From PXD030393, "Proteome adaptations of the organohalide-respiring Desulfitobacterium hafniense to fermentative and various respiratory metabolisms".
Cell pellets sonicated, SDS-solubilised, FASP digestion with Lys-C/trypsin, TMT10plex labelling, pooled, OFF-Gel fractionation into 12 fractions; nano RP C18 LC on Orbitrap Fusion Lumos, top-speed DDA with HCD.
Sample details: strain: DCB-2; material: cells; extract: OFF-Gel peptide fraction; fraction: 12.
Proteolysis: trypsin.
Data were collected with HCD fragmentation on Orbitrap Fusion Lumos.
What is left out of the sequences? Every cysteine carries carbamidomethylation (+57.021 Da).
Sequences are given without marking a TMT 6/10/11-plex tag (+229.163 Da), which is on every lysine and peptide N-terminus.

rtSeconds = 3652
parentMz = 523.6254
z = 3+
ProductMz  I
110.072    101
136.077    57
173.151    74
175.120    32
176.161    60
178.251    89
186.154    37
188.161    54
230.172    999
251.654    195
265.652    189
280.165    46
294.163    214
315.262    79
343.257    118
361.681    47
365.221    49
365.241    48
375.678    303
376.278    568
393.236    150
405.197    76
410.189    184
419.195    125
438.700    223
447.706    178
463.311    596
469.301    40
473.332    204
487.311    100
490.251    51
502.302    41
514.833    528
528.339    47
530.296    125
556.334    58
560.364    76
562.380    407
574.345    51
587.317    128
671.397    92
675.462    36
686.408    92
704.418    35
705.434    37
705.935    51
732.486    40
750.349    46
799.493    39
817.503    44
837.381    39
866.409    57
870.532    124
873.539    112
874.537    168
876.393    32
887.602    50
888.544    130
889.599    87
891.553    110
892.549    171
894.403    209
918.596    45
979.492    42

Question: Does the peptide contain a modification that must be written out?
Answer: Affirmative: dioxidation on M4.

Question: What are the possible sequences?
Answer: YHGM[Dioxidation]SGIVSK
Estimated probability: 0.90

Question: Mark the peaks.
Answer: 376.278 (y1), 463.311 (y2), 562.380 (y3), 675.462 (y4), 732.486 (y5), 393.236 (b1), 530.296 (b2), 265.652 (b2²⁺), 587.317 (b3), 294.163 (b3²⁺), 750.349 (b4), 375.678 (b4²⁺), 837.381 (b5), 419.195 (b5²⁺), 894.403 (b6), 447.706 (b6²⁺), 410.189 (b5-H2O²⁺), 876.393 (b6-H2O), 438.700 (b6-H2O²⁺), 365.241 (a1), 502.302 (a2), 866.409 (a6), 110.072 (immonium H), 136.077 (immonium Y), 230.172 (intact tag)

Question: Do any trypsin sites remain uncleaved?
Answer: None were missed.

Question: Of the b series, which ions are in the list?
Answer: b1, b2, b3, b4, b5 and b6.

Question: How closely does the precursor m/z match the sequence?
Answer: Theoretical m/z = 523.6217, thus error = +7.0 ppm.